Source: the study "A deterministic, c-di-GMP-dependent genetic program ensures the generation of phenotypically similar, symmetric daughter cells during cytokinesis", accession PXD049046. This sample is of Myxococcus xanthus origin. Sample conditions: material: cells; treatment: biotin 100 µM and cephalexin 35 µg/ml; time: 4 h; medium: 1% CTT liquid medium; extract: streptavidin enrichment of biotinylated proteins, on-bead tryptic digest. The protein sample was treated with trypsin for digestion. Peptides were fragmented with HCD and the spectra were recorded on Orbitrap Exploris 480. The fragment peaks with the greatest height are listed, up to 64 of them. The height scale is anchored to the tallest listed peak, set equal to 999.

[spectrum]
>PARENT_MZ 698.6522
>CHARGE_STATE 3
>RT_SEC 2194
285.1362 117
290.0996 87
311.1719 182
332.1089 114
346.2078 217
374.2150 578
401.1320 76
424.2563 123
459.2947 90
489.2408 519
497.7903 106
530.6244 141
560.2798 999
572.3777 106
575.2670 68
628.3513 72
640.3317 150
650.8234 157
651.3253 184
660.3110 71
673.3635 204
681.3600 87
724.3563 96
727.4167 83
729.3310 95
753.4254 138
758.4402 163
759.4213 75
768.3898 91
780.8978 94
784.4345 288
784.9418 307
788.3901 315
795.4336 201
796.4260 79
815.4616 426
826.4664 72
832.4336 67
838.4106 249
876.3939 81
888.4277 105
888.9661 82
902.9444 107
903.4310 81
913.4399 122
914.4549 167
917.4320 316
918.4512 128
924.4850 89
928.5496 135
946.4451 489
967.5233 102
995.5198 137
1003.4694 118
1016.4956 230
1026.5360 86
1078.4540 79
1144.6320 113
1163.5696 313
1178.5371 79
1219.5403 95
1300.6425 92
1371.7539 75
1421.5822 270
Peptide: SDSEDLFHFVEDIAN(deam)QAR
Confidence in the match: 98%
Alternative assignments: -
Molecular formula: C90H132N24O34
Calculated monoisotopic mass: 2092.9338 Da
Share of listed intensity explained: 52%
Cleavages seen: 14 of 17
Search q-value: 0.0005
Protein match: Deoxyribose-phosphate aldolase (deoC, A0A7Y4IIG1)
Species: Myxococcus xanthus
Precursor neutral mass: 2092.935 Da
Annotation: 374.2150 = y3+, 489.2408 = y4+, 560.2798 = y5+, 673.3635 = y6+, 788.3901 = y7+, 917.4320 = y8+, 1016.4956 = y9+, 1163.5696 = y10+, 1300.6425 = y11+, 650.8234 = y11++, 724.3563 = y12++, 780.8978 = y13++, 838.4106 = y14++, 902.9444 = y15++, 946.4451 = y16++, 290.0996 = b3+, 1078.4540 = b9+, 1421.5822 = b12+, 401.1320 = b4-H2O+, 285.1362 = internal-FH, 332.1089 = internal-DSE, 651.3253 = y11++ isotope